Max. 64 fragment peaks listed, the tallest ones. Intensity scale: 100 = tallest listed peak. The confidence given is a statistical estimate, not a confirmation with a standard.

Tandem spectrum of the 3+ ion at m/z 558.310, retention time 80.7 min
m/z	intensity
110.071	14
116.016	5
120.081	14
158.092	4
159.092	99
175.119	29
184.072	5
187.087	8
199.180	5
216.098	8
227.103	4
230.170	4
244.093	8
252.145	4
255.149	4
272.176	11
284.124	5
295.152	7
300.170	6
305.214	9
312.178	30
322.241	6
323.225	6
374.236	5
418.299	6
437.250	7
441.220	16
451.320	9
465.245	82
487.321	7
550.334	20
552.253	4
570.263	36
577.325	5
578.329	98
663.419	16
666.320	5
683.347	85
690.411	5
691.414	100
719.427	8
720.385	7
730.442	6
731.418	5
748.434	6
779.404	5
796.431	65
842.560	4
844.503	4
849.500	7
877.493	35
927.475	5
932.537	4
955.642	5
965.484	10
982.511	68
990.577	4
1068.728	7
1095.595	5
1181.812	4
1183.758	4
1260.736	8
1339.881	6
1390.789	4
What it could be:
1. (tmtpro)-C(cam)LIWLLEEHR - 99%
Monoisotopic mass: 1671.9091 Da
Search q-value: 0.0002
Fragment ions: imm. H at 110.071, y1-NH3 at 158.092, imm. W at 159.092, y1 at 175.119, int IW-CO at 272.176, y2-NH3 at 295.152, int IW at 300.170, cleaved tag at 305.214, y2 at 312.178, a1 at 437.250, y3 at 441.220, b1 at 465.245, a2 at 550.334, y4-H2O at 552.253, y4 at 570.263, b2 at 578.329, a3 at 663.419, y5-NH3 at 666.320, y5 at 683.347, b3 at 691.414, y6-NH3 at 779.404, y6 at 796.431, a4 at 849.500, b4 at 877.493, y7-NH3 at 965.484, y7 at 982.511, b5 at 990.577, y8 at 1095.595

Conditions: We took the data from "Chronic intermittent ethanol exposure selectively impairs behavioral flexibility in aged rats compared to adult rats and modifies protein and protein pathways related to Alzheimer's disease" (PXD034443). Source species: Rattus norvegicus. Conditions of this sample: material: hippocampus; time: aged (70 weeks old at start); tmt mix: ethanol gavage and water gavage rats; fraction: 12. The proteins were cleaved with trypsin. Run on Q Exactive HF.